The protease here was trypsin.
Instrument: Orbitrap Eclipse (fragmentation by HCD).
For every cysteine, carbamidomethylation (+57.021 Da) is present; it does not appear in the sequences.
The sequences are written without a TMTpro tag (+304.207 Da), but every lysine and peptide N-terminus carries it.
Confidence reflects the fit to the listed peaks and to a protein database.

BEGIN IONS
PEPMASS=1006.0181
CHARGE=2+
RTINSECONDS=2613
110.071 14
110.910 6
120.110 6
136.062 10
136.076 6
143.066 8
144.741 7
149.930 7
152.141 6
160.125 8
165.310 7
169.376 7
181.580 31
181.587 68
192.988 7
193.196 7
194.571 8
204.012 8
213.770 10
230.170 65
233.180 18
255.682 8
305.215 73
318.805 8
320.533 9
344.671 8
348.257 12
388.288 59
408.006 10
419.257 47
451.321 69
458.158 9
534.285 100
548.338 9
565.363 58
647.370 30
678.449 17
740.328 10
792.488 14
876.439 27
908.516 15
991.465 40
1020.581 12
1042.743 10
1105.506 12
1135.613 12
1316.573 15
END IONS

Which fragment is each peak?
305.215 is intact tag | 419.257 is b1 | 451.321 is y1 | 534.285 is b2 | 548.338 is y2-17 | 565.363 is y2 | 647.370 is b3 | 678.449 is y3 | 792.488 is y4 | 876.439 is b5 | 991.465 is b6 | 1020.581 is y6 | 1105.506 is b7 | 1135.613 is y7 | 1316.573 is b9-17

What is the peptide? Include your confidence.
NDINDDNNNLNK (0.99)

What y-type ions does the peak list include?
y1, y2, y3, y4, y6 and y7.

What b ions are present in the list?
b1, b2, b3, b5, b6 and b7.

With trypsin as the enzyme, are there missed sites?
Count: 0.